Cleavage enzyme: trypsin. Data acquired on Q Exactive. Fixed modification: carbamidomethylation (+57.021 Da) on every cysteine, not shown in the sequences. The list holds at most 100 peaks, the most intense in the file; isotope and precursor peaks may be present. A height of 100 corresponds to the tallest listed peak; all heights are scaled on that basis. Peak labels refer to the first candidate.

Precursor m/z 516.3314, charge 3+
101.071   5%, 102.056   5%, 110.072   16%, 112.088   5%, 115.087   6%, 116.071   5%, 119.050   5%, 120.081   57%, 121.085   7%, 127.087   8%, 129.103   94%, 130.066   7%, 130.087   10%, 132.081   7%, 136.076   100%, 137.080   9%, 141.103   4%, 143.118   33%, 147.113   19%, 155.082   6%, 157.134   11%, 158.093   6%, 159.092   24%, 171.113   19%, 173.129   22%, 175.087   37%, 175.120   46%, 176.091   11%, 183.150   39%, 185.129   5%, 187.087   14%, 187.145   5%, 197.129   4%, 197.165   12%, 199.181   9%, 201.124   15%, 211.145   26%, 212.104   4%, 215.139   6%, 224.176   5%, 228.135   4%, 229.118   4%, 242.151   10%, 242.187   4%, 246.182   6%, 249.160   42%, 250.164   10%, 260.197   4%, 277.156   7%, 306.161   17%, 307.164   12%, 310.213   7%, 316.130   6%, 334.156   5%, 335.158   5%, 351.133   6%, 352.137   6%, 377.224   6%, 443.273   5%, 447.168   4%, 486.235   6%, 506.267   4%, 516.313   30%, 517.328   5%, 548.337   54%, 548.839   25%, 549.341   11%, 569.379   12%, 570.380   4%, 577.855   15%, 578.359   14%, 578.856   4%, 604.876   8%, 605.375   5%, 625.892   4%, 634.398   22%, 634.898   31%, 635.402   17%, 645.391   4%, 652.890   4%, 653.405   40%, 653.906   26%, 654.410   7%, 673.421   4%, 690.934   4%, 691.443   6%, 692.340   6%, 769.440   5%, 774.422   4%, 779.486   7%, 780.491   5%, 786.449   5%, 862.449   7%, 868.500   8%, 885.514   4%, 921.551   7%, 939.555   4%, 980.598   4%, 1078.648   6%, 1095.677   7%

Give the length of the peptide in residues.
A total of 13 residues.

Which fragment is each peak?
y1+ (175.120) | y6+ (786.449) | y7+ (885.514) | y7++ (443.273) | y9+ (1095.677) | y9++ (548.337) | y10++ (604.876) | y11++ (653.405) | b2+ (242.187) | y1-NH3+ (158.093) | y6-NH3+ (769.440) | y7-NH3+ (868.500) | y8-H2O+ (980.598) | y9-NH3+ (1078.648) | b2-H2O+ (224.176) | immonium E (102.056) | immonium R-NH3 (112.088) | y9++ M+1 (548.839) | y9++ M+2 (549.341) | y10++ M+1 (605.375) | y11++ M+1 (653.906) | y11++ M+2 (654.410)

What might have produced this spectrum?
1. KLPLPIVVELNRR 99%

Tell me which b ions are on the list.
b2.

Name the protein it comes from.
Glycerol-3-phosphate O-acyltransferase (NCU05985, Q7S211), residues 412 to 424.

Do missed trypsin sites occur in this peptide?
2 in total, after K1 and R12.

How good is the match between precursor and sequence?
From the calculated m/z, 516.3312, an error of +0.3 ppm follows.